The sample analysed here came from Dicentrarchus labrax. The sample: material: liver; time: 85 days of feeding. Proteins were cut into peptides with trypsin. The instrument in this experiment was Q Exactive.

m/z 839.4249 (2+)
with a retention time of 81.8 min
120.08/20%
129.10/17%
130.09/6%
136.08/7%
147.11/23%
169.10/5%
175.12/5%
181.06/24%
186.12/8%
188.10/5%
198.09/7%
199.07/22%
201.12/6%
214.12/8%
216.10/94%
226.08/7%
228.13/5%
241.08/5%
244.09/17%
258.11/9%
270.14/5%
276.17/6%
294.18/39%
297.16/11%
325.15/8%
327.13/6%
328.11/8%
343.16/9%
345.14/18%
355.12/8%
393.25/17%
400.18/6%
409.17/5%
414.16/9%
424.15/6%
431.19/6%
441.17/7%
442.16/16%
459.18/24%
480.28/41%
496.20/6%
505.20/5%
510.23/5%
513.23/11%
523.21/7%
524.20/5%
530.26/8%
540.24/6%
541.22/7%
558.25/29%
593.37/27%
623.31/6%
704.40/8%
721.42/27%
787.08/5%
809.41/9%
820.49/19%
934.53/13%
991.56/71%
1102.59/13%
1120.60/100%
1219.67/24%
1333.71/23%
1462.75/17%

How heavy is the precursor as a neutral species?
The value is 1676.835 Da, the product of (m/z − 1.00728) and 2.

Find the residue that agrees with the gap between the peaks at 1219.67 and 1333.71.
The residue mass of asparagine (N) is 114.04, which matches the gap of 114.04.

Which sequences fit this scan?
SQENVEGNVQLSVFK
Conf.: 99%

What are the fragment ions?
120.08 immonium F
129.10 y1-H2O
130.09 y1-NH3
147.11 y1
186.12 NV-CO internal
188.10 a2
198.09 b2-H2O
199.07 b2-NH3
201.12 LS internal
214.12 NV internal
216.10 b2
226.08 EN-H2O internal
228.13 VQ internal
244.09 EN internal
258.11 QE internal
276.17 y2-H2O
294.18 y2
325.15 ENV-H2O internal
327.13 b3-H2O
328.11 b3-NH3
343.16 ENV internal
345.14 b3
393.25 y3
400.18 NVEG internal
431.19 a4
441.17 b4-H2O
442.16 b4-NH3
459.18 b4
480.28 y4
530.26 a5
540.24 b5-H2O
541.22 b5-NH3
558.25 b5
593.37 y5
704.40 y6-NH3
721.42 y6
820.49 y7
934.53 y8
991.56 y9
1102.59 y10-H2O
1120.60 y10
1219.67 y11
1333.71 y12
1462.75 y13

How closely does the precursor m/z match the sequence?
The deviation from the calculated m/z of 839.4258 is -1.0 ppm.

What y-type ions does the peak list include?
y1, y2, y3, y4, y5, y6, y7, y8, y9, y10, y11, y12 and y13.